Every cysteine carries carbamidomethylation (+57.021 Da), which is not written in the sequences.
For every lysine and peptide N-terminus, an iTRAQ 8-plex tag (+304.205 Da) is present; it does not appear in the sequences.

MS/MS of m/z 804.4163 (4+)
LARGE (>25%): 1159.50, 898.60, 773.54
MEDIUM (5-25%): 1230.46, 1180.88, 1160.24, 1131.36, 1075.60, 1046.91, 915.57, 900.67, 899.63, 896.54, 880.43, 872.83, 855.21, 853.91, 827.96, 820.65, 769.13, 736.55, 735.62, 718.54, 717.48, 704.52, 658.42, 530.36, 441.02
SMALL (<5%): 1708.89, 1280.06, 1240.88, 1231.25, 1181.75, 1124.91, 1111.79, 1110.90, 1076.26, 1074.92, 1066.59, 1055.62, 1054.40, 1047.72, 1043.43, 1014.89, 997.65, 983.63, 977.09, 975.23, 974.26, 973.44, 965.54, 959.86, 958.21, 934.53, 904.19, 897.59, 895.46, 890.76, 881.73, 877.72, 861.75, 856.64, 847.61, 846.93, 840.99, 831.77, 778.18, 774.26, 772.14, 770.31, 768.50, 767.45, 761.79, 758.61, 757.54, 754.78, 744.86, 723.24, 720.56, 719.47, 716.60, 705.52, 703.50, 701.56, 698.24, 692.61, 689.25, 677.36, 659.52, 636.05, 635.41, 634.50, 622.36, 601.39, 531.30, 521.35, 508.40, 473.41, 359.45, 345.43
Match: TDITYPAGFM[Oxidation]DVISIDKTGENFR 99%
PTMs: oxidation on M10
Chemical formula: C129[13C]14H224N34[15N]2O45S
Error: -3.6 ppm
Bonds covered: 8 of 22
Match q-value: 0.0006
Neutral mass: 3213.636 Da
Interpreted peaks: 521.35 b2, 622.36 y5, 634.50 b3, 717.48 b4-18 or y16^3, 735.62 b4, 773.54 y18^3, 855.21 y20-18^3, 872.83 b13^2, 880.43 b5-18, 898.60 b5, 1066.59 b7, 1110.90 y17^2, 1159.50 y18^2

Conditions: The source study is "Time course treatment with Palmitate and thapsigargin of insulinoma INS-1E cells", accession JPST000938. Taxonomy: Rattus rattus. Sample details: material: INS-1E insulinoma cells; strain: INS-1E. The digest was prepared with trypsin. MS2 spectra: CID, acquired on LTQ Orbitrap Velos. MS2 resolution: low (0.5 m/z tolerance).